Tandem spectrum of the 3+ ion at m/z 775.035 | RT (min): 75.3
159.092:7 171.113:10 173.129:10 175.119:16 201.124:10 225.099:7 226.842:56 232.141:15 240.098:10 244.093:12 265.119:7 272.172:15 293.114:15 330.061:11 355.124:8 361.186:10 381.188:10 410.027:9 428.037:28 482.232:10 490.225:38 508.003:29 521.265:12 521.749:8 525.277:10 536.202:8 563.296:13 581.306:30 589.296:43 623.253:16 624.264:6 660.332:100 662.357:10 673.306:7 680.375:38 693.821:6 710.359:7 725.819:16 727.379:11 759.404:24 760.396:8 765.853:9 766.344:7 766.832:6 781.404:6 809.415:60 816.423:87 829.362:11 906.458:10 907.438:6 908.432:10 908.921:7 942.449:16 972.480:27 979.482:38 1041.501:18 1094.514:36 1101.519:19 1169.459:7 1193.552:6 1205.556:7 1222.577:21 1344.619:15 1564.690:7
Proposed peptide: SHGVTVVEYEQDYGVAVEEGR [99%]
Mods: none
Formula: C100H151N27O37
Explained intensity: 68%
Backbone bonds with an ion: 18 of 20
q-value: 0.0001
Species: Escherichia coli
Observed mass: 2322.083 Da
What each peak is: 171.113 internal VA, 173.129 internal VT-CO, 175.119 y1+, 201.124 internal VT, 225.099 b2+, 232.141 y2+, 244.093 internal QD, 265.119 internal EY-CO, 293.114 internal EY, 361.186 y3+, 381.188 b4+, 482.232 b5+, 490.225 y4+, 536.202 internal YEQD, 563.296 b6-H2O+, 581.306 b6+, 589.296 y5+, 660.332 y6+, 662.357 b7-H2O+, 680.375 b7+, 759.404 y7+, 809.415 b8+, 816.423 y8+, 908.432 b17-H2O++, 908.921 b17-NH3++, 972.480 b9+, 979.482 y9+, 1041.501 y19-NH3++, 1094.514 y10+, 1101.519 b10+, 1205.556 y11-NH3+, 1222.577 y11+, 1344.619 b12+, 1564.690 b14+

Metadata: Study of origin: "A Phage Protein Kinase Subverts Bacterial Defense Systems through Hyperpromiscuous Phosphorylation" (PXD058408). The sample was sourced from Escherichia coli. Experimental condition: material: cells. For digestion, trypsin was used. Fragmentation: HCD.